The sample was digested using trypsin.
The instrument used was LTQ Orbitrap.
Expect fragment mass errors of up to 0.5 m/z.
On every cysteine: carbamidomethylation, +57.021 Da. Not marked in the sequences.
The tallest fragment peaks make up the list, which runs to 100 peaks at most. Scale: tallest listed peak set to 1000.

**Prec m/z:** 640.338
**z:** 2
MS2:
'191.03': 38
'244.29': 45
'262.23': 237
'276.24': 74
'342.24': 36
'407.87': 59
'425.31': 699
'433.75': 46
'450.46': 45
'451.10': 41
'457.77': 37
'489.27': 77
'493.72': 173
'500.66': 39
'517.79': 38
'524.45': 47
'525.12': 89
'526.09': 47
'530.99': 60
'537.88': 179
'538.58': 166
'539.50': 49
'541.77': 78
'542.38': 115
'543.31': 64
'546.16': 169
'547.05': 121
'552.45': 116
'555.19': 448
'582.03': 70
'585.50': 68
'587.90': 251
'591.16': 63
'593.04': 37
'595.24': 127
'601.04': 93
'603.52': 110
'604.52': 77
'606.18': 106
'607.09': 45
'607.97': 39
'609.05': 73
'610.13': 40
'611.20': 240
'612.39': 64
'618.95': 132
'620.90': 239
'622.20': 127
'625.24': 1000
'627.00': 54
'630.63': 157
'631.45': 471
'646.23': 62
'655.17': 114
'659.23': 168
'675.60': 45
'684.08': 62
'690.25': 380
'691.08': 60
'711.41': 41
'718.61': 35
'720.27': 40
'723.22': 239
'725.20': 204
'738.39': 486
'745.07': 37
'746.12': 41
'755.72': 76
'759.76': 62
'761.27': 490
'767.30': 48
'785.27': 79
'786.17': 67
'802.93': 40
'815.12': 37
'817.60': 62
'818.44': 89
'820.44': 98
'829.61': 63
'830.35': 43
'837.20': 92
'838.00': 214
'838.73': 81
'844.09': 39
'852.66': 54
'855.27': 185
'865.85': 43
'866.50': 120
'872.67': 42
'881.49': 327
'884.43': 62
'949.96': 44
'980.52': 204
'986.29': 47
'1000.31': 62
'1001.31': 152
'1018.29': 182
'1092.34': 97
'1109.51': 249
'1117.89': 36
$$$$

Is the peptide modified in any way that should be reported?
Modifications to report: none.

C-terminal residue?
R = arginine.

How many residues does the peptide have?
Peptide length = 11 residues.

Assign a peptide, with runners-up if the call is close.
AVENQLSLYSR
How sure: near certain, 99%
Other possibilities: nothing close

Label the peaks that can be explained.
262.23 y2 | 425.31 y3 | 625.24 y5 | 738.39 y6 | 866.50 y7 | 980.52 y8 | 1109.51 y9 | 555.19 y9^2 | 542.38 b5 | 655.17 b6 | 855.27 b8 | 1018.29 b9 | 525.12 b5-NH3 | 725.20 b7-NH3 | 631.45 parent-H2O^2